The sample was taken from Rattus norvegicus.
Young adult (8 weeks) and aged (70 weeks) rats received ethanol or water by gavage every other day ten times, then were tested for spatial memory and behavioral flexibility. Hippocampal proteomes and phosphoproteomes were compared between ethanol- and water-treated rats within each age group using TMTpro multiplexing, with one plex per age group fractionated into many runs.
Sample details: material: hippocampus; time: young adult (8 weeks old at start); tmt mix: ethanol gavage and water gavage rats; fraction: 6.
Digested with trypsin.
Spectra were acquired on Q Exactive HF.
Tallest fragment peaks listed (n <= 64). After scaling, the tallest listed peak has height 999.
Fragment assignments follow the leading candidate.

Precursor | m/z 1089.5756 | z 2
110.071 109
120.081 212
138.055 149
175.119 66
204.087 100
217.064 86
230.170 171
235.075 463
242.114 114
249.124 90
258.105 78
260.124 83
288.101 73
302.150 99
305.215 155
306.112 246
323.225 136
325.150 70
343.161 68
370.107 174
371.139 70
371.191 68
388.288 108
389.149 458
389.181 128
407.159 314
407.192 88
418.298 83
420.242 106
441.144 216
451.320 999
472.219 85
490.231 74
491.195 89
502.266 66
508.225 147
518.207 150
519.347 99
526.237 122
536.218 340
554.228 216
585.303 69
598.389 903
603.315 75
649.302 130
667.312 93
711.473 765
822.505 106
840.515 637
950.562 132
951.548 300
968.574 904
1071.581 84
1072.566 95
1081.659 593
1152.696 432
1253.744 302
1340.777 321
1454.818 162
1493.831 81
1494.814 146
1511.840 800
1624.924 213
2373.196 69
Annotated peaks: 451.32 (y(1)) | 598.39 (y(2)) | 711.47 (y(3)) | 840.52 (y(4)) | 968.57 (y(5)) | 1081.66 (y(6)) | 1152.70 (y(7)) | 1253.74 (y(8)) | 1340.78 (y(9)) | 1454.82 (y(10)) | 1511.84 (y(11)) | 1624.92 (y(12)) | 235.08 (b(2)) | 306.11 (b(3)) | 407.16 (b(4)) | 554.23 (b(5)) | 667.31 (b(6)) | 822.51 (y(4)-H2O) | 950.56 (y(5)-H2O) | 951.55 (y(5)-NH3) | 1493.83 (y(11)-H2O) | 1494.81 (y(11)-NH3) | 217.06 (b(2)-H2O) | 242.11 (b(3)-CH4SO) | 288.10 (b(3)-H2O) | 343.16 (b(4)-CH4SO) | 389.15 (b(4)-H2O) | 490.23 (b(5)-CH4SO) | 536.22 (b(5)-H2O) | 603.32 (b(6)-CH4SO) | 649.30 (b(6)-H2O) | 526.24 (a(5)) | 249.12 (int(TF)) | 260.12 (int(SAT)) | 371.19 (int(IQE)) | 407.19 (int(SATF)) | 120.08 (Imm-F) | 305.22 (intact tag)
ID: M(ox)SATFIGNSTAIQELFK(tmtpro) [99%]
PTMs: oxidation on M1 and a TMTpro tag on K17
Calculated mass: 2177.1363 Da
Share of listed intensity explained: 80%